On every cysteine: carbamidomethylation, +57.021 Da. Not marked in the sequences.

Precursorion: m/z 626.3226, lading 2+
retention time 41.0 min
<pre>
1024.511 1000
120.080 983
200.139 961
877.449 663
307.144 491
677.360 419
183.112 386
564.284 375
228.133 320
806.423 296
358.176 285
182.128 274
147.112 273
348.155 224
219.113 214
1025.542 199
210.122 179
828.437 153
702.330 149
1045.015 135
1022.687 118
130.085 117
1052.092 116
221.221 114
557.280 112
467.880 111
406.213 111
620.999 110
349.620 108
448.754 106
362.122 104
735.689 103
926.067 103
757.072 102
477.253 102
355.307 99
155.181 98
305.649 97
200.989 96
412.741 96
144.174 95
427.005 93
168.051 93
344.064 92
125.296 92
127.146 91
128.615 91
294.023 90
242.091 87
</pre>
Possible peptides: {"QVFAELSAVCK": "very high, 99%"}
Monoisotopic mass: 1250.6329 Da; Error: -1.8 ppm; Backbone bonds with an ion: 9 of 10; From protein: Peroxisomal bifunctional enzyme (EHHADH, Q08426); Organism: Homo sapiens; Observed mass: 1250.631 Da
Peak annotations: 120.08 F immonium, 130.09 y1-NH3, 147.11 y1, 200.14 a2, 210.12 b2-H2O, 219.11 int. FA, 228.13 b2, 307.14 y2, 348.16 int. FAE, 358.18 b3-NH3, 406.21 y3, 477.25 y4, 557.28 b5-H2O, 564.28 y5, 677.36 y6, 806.42 y7, 828.44 b8-H2O, 877.45 y8, 1024.51 y9

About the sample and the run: The material is from Homo sapiens. Enzymatic digestion was performed using trypsin. Tandem mass spectra were obtained by HCD.